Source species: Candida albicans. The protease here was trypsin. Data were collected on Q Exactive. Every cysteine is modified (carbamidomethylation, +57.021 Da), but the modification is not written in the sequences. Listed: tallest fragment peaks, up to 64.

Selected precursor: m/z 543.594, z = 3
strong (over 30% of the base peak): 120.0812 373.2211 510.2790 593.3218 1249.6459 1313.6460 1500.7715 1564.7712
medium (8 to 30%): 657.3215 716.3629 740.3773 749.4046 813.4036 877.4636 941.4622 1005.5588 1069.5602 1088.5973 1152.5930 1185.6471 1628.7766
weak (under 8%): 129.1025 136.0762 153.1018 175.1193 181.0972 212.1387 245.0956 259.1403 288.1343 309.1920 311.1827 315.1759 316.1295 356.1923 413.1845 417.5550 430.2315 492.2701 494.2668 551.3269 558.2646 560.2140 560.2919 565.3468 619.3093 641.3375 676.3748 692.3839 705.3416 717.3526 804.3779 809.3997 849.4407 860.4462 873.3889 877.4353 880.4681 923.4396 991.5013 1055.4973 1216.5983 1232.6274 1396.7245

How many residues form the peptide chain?
It has 14 residues.

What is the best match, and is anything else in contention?
(pyro)-QGFPM(ox)KQGVM(ox)HPTR [confident, 99%]

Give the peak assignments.
imm F at 120.0812; y1 at 175.1193; y2-17 at 259.1403; a3 at 288.1343; b3 at 316.1295; y3-17 at 356.1923; y3 at 373.2211; b4 at 413.1845; y4-18 at 492.2701; y4 at 510.2790; b5 at 560.2140; y5 at 657.3215; y6-64 at 692.3839; y7-64 at 749.4046; b8-64 at 809.3997; y7 at 813.4036; b8 at 873.3889; y8-64 at 877.4636; y8 at 941.4622; y9-64 at 1005.5588; b10-64 at 1055.4973; y9 at 1069.5602; y10-64 at 1152.5930; y10 at 1216.5983; y11-64 at 1249.6459; y11 at 1313.6460; y12-64 at 1396.7245; parent at 1628.7766

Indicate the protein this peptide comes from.
Small ribosomal subunit protein eS6 (RPS6A, A0A1D8PL99), residues 59 to 72.

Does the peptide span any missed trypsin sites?
Uncut after K6; total 1.